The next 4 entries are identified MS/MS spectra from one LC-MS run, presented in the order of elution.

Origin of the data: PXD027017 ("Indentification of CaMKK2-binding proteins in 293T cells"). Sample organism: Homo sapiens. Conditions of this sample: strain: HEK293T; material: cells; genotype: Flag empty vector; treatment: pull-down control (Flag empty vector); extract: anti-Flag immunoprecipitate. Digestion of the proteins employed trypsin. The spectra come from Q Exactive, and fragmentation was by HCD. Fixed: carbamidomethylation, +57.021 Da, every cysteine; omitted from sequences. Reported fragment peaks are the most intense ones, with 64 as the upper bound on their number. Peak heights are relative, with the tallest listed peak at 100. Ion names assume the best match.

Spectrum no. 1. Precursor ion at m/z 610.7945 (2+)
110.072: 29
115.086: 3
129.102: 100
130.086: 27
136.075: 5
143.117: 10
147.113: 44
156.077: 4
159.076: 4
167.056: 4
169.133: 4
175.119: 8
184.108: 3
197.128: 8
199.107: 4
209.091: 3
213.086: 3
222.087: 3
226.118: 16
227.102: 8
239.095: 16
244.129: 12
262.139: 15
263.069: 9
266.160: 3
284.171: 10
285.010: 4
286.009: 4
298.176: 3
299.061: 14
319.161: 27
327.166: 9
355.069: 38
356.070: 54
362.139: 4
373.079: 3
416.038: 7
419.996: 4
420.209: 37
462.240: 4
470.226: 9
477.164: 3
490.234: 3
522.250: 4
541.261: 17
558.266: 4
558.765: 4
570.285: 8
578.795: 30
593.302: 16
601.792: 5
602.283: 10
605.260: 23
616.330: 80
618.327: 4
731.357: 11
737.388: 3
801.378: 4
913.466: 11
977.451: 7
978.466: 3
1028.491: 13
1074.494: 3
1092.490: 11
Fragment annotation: 147.113 y1 | 262.139 y2 | 319.161 y3 | 420.209 y4 | 616.330 y6 | 731.357 y7 | 977.451 y9 | 1092.490 y10 | 244.129 b2 | 490.234 b4 | 605.260 b5 | 801.378 b7 | 129.102 y1-H2O | 130.086 y1-NH3 | 913.466 y9-CH4SO | 1028.491 y10-CH4SO | 226.118 b2-H2O | 227.102 b2-NH3 | 327.166 b3-CH4SO | 541.261 b5-CH4SO | 737.388 b7-CH4SO | 462.240 a4 | 578.795 prec-CH4SO++ | 601.792 prec-H2O++ | 602.283 prec-NH3++ | 159.076 internal-TG | 169.133 internal-PV-CO | 197.128 internal-PV | 213.086 internal-DP | 263.069 internal-DM[+15.9949] | 298.176 internal-PVT | 362.139 internal-DM[+15.9949]V | 470.226 internal-PVTGD | 477.164 internal-DM[+15.9949]VD
Hits: {"KDM[+15.9949]VDPVTGDK": "99%"}
From protein: Nitric oxide synthase-interacting protein (NOSIP, Q9Y314)

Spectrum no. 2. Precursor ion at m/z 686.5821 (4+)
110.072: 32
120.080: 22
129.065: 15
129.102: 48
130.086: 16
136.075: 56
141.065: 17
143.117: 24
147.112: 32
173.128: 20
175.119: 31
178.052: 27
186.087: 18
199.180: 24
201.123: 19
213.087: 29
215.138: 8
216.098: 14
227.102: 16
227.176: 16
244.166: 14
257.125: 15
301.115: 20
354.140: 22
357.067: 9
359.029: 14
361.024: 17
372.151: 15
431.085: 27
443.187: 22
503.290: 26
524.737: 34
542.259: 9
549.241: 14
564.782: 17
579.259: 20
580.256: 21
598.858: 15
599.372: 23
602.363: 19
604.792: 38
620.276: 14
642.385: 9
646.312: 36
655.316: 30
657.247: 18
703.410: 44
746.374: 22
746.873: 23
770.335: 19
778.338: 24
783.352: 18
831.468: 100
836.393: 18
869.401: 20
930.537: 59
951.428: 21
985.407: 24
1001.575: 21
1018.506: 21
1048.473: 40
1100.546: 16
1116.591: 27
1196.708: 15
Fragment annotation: 147.112 y1 | 579.259 y6 | 836.393 y9 | 951.428 y10 | 1048.473 y11 | 524.737 y11++ | 216.098 b2 | 604.792 b11++ | 655.316 b12++ | 129.102 y1-H2O | 130.086 y1-NH3 | 646.312 b12-H2O++ | 746.374 b14-H2O++ | 746.873 b14-NH3++ | 110.072 imm H | 136.075 imm Y
Hits: {"TNHIGHTGYLNTVTVSPDGSLCASGGK": "90%"}
From protein: Small ribosomal subunit protein RACK1 (RACK1, P63244)

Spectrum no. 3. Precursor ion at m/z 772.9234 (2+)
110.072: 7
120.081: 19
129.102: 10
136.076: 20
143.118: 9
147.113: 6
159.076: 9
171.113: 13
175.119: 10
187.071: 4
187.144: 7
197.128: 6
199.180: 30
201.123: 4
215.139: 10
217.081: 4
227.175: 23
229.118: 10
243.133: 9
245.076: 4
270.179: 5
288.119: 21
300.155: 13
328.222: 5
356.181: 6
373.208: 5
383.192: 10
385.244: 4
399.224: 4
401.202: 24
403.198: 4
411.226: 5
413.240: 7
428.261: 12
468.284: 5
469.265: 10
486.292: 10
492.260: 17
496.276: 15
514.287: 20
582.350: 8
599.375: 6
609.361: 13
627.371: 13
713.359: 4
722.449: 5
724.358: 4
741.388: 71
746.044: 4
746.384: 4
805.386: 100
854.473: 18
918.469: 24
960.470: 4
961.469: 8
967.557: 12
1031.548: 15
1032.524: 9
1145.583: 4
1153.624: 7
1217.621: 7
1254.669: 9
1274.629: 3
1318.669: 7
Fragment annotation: 175.119 y1 | 492.260 y4 | 805.386 y7 | 403.198 y7++ | 918.469 y8 | 1031.548 y9 | 1217.621 y11 | 1318.669 y12 | 227.175 b2 | 328.222 b3 | 385.244 b4 | 514.287 b5 | 627.371 b6 | 428.261 y4-CH4SO | 741.388 y7-CH4SO | 854.473 y8-CH4SO | 967.557 y9-CH4SO | 1153.624 y11-CH4SO | 1254.669 y12-CH4SO | 496.276 b5-H2O | 609.361 b6-H2O | 722.449 b7-H2O | 199.180 a2 | 486.292 a5 | 599.375 a6 | 159.076 internal-TG | 187.071 internal-GE | 187.144 internal-LT-CO | 197.128 internal-LT-H2O | 215.139 internal-LT | 217.081 internal-TD | 243.133 internal-EL | 288.119 internal-TGE | 300.155 internal-GEL | 401.202 internal-LTGE | 413.240 internal-GELL
Hits: {"LLTGELLPTDGM[+15.9949]IR": "99%"}
From protein: ATP-binding cassette sub-family F member 2 (ABCF2, Q9UG63)

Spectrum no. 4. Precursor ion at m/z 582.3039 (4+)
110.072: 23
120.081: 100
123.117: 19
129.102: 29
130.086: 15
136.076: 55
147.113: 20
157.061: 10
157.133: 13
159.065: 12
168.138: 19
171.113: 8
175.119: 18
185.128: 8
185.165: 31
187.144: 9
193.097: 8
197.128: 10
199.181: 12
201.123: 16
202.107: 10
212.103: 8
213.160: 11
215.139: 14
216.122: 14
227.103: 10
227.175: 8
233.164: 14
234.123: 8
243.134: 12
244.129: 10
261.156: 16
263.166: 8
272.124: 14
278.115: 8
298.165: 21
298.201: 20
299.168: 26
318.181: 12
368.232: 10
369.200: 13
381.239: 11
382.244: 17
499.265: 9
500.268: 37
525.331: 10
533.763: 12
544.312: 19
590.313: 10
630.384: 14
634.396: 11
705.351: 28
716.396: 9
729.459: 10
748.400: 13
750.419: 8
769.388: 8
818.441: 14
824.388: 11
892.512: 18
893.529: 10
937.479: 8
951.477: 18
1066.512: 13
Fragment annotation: 147.113 y1 | 705.351 y6 | 818.441 y7 | 824.388 b8 | 937.479 b9 | 1066.512 b10 | 533.763 b10++ | 590.313 b11++ | 129.102 y1-H2O | 130.086 y1-NH3 | 951.477 y17-NH3++ | 110.072 imm H
Hits: {"KHAASDVDLEIESLLNQQSTK": "90%"}
From protein: N(6)-adenosine-methyltransferase catalytic subunit METTL3 (METTL3, Q86U44)